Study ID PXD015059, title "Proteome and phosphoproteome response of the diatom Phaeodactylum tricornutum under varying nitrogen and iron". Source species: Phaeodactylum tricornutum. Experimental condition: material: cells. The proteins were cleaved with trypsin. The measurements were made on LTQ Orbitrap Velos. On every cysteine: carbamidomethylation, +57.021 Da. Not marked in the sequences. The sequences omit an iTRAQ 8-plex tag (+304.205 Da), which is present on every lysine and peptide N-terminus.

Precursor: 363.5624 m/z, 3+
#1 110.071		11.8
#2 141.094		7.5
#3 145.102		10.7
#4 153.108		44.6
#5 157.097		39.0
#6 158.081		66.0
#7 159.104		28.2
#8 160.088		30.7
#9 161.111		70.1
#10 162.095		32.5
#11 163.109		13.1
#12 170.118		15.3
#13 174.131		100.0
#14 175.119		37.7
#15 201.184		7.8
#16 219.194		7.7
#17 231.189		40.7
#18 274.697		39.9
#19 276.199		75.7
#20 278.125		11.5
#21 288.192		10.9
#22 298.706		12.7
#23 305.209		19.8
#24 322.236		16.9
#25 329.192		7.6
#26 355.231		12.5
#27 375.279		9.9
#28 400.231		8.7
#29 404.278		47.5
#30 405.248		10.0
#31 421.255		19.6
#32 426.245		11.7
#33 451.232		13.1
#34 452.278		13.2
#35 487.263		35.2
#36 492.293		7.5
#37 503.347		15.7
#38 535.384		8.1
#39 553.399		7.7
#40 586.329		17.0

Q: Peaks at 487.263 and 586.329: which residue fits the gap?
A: The gap is 99.066, which matches valine (V), residue mass 99.068.

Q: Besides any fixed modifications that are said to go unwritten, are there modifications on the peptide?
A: No modification to report.

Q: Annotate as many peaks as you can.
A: 175.119 = y1+, 305.209 = intact tag, 329.192 = y3+, 400.231 = y4+, 404.278 = b1+, 487.263 = y5+, 503.347 = b2+, 586.329 = y6+

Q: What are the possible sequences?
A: VVVSAGPR
ID confidence: confident, 99%

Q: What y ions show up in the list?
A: y1, y3, y4, y5 and y6.

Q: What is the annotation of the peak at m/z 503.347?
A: It is b2+ at m/z 503.347: the first 2 residues (VV), charge 1+.